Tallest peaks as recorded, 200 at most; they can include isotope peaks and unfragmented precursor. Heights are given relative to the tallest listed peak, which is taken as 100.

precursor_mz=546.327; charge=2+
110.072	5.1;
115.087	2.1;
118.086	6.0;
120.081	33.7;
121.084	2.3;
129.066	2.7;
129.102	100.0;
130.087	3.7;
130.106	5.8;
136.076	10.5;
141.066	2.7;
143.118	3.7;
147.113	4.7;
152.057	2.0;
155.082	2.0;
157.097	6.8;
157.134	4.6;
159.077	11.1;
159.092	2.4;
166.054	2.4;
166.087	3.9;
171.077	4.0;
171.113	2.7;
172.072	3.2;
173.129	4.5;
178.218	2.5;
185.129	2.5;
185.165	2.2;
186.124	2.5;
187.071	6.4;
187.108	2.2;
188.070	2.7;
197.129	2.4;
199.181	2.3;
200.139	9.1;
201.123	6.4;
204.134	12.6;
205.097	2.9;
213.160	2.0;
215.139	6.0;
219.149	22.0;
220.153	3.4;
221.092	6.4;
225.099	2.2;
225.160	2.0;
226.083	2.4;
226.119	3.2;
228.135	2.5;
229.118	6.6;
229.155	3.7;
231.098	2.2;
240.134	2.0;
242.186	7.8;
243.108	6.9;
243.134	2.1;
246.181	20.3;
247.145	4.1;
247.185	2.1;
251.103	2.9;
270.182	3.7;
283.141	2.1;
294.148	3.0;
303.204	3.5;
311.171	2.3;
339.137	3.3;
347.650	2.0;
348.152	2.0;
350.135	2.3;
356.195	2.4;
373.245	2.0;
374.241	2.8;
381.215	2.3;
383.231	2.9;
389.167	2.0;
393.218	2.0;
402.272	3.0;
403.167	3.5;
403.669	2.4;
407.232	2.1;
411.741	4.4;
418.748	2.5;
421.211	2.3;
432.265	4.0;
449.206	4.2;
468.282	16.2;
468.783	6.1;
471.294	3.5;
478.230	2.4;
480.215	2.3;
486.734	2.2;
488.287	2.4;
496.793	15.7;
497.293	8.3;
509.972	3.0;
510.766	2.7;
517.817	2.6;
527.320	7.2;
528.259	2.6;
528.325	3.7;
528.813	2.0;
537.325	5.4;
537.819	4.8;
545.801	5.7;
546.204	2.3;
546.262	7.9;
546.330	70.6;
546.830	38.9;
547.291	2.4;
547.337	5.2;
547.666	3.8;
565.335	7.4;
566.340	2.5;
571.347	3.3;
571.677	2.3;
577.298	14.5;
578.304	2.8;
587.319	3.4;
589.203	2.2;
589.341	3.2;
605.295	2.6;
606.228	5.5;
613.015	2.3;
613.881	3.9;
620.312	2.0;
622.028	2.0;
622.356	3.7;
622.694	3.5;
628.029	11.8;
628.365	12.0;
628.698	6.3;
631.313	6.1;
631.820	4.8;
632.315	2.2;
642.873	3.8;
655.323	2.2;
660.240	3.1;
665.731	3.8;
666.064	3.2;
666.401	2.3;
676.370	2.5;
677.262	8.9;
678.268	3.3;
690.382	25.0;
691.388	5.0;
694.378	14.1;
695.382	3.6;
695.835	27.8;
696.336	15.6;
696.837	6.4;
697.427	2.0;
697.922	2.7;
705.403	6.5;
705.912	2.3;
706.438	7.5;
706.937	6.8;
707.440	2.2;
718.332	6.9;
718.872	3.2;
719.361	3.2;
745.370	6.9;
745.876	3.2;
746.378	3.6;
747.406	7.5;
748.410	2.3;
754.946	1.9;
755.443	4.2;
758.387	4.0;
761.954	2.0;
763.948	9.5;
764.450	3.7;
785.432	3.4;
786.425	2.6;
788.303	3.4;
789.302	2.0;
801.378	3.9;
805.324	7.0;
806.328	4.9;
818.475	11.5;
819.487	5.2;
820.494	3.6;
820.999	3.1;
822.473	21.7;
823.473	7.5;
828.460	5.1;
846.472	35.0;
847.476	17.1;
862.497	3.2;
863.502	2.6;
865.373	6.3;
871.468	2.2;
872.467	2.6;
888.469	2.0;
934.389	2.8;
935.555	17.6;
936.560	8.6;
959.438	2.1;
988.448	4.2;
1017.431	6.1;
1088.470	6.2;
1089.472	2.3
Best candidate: GVLKEYGVKV 0.99
PTMs: none; Calculated monoisotopic mass: 1090.6386 Da; Share of listed intensity explained: 44%; Species: Homo sapiens; Observed mass: 1090.639 Da; Order not shown by the fragments: none
Interpreted peaks:
m/z 118.086: y1
m/z 246.181: y2
m/z 402.272: y4
m/z 565.335: y5
m/z 694.378: y6
m/z 822.473: y7
m/z 411.741: y7²⁺
m/z 935.555: y8
m/z 468.282: y8²⁺
m/z 517.817: y9²⁺
m/z 157.097: b2
m/z 270.182: b3
m/z 527.320: b5
m/z 690.382: b6
m/z 747.406: b7
m/z 846.472: b8
m/z 229.155: y2-NH3
m/z 676.370: y6-H2O
m/z 828.460: b8-H2O
m/z 129.102: a2
m/z 242.186: a3
m/z 818.475: a8
m/z 537.325: parent-H2O²⁺
m/z 537.819: parent-NH3²⁺
m/z 546.330: parent²⁺
m/z 185.165: internal VL-CO
m/z 213.160: internal VL
m/z 221.092: internal YG
m/z 350.135: internal EYG
m/z 421.211: internal KEY
m/z 449.206: internal EYGV
m/z 478.230: internal KEYG
m/z 136.076: imm. Y
m/z 130.106: a2 isotope
m/z 247.185: y2 isotope
m/z 468.783: y8²⁺ isotope
m/z 528.325: b5 isotope
m/z 546.830: parent²⁺ isotope
m/z 547.337: parent²⁺ 2nd isotope
m/z 566.340: y5 isotope
m/z 691.388: b6 isotope
m/z 695.382: y6 isotope
m/z 748.410: b7 isotope
m/z 823.473: y7 isotope
m/z 847.476: b8 isotope
m/z 936.560: y8 isotope

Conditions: Species of origin: Homo sapiens. Sample conditions: extract: HLA-I bound peptides (immunoprecipitation). The peptides were measured without protease digestion. How were the spectra acquired? On Orbitrap Fusion Lumos, using HCD.